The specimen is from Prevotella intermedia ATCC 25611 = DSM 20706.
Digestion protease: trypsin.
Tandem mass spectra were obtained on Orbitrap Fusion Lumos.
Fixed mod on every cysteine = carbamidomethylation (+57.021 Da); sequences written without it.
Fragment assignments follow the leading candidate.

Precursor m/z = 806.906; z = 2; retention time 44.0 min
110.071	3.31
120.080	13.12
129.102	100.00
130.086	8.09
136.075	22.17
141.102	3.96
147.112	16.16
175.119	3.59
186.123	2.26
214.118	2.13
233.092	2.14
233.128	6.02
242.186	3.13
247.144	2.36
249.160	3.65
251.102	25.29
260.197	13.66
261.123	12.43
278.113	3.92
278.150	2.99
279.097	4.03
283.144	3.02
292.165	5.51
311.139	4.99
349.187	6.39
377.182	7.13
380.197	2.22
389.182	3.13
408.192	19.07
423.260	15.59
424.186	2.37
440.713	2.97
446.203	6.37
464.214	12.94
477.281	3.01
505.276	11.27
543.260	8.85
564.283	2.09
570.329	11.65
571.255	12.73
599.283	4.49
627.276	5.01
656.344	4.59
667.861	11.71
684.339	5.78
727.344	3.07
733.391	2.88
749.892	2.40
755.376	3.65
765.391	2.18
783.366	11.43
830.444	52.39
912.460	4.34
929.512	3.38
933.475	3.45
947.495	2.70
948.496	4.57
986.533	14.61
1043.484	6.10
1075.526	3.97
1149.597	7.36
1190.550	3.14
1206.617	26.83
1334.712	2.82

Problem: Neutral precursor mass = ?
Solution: 1611.797 Da, calculated as (m/z − 1.00728) × 2.

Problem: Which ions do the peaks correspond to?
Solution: 147.112 y1 | 260.197 y2 | 423.260 y3 | 570.329 y4 | 733.391 y5 | 830.444 y6 | 929.512 y7 | 986.533 y8 | 1149.597 y9 | 1206.617 y10 | 1334.712 y11 | 667.861 y11^2 | 279.097 b2 | 464.214 b4 | 627.276 b5 | 783.366 b7 | 440.713 b8^2 | 1043.484 b9 | 1190.550 b10 | 129.102 y1-H2O | 130.086 y1-NH3 | 242.186 y2-H2O | 389.182 b3-H2O | 446.203 b4-H2O | 251.102 a2 | 599.283 a5 | 755.376 a7 | 186.123 int(KG) | 233.128 int(PY-CO) | 261.123 int(PY) | 278.113 int(GYG) | 283.144 int(YF-CO) | 292.165 int(YK) | 311.139 int(YF) | 349.187 int(YKG) | 377.182 int(GYGV) | 408.192 int(PYF) | 571.255 int(PYFY) | 684.339 int(PYFYL) | 120.080 imm F | 136.075 imm Y

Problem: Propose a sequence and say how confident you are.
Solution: DYKGYGVPYFYLK
How sure: high, 99%

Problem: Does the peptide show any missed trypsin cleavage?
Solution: 1 missed, following K3.